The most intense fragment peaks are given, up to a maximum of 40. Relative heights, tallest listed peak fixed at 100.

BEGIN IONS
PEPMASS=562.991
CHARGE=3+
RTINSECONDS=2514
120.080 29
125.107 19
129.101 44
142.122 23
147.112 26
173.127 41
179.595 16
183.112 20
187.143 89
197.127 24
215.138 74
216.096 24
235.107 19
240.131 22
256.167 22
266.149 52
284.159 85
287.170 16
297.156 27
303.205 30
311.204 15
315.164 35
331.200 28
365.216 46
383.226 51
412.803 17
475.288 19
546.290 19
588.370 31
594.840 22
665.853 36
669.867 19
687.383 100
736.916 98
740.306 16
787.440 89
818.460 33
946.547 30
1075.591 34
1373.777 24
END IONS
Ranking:
#1 LTVGQLEKTELSQIK, 99%
Chemical formula: C74H131N19O25; Theoretical neutral mass: 1685.9564 Da; Bond coverage: 10 of 14; Observed mass: 1685.951 Da
Labelled peaks: y12 2+ at 687.383; y13 2+ at 736.916; a2 at 187.143; y14 2+ at 787.440; b2 at 215.138; y1-H2O at 129.101; y9 at 1075.591; y7 at 818.460; y5 at 588.370; y8 at 946.547; y1 at 147.112; b2-H2O at 197.127; int. SQ at 216.096; y12 at 1373.777; y10 2+ at 594.840; y4 at 475.288

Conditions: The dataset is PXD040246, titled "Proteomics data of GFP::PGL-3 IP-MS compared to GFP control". Derived from Caenorhabditis elegans. Protease used: trypsin. The peptide ions were fragmented by HCD; the mass spectrometer was Orbitrap Exploris 480.